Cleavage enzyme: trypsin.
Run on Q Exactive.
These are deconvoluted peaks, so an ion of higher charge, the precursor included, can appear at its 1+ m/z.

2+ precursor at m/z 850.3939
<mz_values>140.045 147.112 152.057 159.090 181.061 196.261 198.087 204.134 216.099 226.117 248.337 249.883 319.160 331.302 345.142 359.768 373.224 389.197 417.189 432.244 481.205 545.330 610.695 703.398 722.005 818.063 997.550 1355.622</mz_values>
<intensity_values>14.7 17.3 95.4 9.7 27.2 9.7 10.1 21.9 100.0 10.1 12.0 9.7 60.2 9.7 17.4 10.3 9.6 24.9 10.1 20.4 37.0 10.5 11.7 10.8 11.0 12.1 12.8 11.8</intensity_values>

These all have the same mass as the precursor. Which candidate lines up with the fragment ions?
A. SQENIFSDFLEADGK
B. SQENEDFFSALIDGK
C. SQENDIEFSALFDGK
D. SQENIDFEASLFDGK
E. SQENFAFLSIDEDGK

Candidate B.

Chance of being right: 0.99
Annotation: 147.112 y1; 198.087 b2-H2O; 204.134 y2; 216.099 b2; 319.160 y3; 345.142 b3; 432.244 y4; 545.330 y5; 703.398 y7; 997.550 y9; 1355.622 y12